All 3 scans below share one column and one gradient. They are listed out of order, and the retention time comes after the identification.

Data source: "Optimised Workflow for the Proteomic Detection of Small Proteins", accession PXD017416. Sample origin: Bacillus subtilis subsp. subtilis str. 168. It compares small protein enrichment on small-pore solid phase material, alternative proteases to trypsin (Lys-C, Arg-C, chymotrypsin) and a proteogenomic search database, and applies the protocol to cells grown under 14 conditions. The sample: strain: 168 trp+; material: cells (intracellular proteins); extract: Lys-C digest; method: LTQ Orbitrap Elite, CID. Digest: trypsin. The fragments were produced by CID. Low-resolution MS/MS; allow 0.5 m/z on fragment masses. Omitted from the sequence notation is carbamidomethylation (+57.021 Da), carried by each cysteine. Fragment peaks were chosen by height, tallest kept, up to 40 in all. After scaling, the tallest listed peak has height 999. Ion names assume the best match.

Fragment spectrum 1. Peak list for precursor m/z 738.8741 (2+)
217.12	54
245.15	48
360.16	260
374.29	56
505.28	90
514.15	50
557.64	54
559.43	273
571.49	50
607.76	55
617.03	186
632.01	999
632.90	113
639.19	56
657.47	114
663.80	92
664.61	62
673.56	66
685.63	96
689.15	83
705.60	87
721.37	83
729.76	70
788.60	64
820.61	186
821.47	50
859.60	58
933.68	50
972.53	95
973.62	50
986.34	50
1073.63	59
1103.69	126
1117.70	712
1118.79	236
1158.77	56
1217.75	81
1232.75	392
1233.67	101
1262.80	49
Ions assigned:
y3	374.29
y4	505.28
y6	705.60
y7	820.61
y8	933.68
y10	1117.70
y10(2+)	559.43
y11	1232.75
y11(2+)	617.03
b2	245.15
b3	360.16
b6	657.47
b8	859.60
b9	972.53
b10	1103.69
b11	1217.75
a2	217.12
y7 13C	821.47
b9 13C	973.62
y10 13C	1118.79
y11 13C	1233.67
ID: MLDPSIDSLMNKL
Match confidence: confident, 99%
Could also be: none
Recorded at 53.7 min

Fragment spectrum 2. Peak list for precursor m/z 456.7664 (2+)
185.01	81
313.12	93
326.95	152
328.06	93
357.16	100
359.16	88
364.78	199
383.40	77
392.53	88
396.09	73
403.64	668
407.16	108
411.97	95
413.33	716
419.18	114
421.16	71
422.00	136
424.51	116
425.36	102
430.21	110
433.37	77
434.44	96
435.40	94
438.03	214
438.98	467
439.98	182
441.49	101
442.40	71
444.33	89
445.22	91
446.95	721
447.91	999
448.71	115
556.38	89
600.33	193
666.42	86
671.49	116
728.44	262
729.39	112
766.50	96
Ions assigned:
y3	357.16
y5	600.33
y6	671.49
y7	728.44
y7(2+)	364.78
y8(2+)	413.33
b2	185.01
b4	313.12
b6	556.38
b8	766.50
parent-H2O(2+)	447.91
y7 13C	729.39
ID: SPGASRPLK
Match confidence: confident, 99%
Could also be: none
Recorded at 7.4 min

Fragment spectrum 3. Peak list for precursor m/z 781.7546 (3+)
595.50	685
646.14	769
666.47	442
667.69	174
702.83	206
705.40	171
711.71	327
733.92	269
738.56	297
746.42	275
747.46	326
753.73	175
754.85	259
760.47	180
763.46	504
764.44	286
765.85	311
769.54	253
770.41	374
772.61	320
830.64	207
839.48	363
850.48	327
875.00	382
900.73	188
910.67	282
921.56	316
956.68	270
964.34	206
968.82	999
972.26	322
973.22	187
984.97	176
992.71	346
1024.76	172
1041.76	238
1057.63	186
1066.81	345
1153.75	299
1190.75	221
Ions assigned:
y5	595.50
y6	666.47
y8	850.48
y9	921.56
y10	992.71
y12	1190.75
b8	910.67
b9	1024.76
b10	1153.75
b14(2+)	747.46
b16(2+)	839.48
b17(2+)	875.00
b18(2+)	956.68
b19(2+)	984.97
b20(2+)	1041.76
y18-H2O(2+)	964.34
b14-H2O(2+)	738.56
a7	769.54
y16(2+) or b16-H2O(2+)	830.64
ID: GLEVERIINEPTAAALAYGLDK
Match confidence: confident, 99%
Could also be: none
Recorded at 50.1 min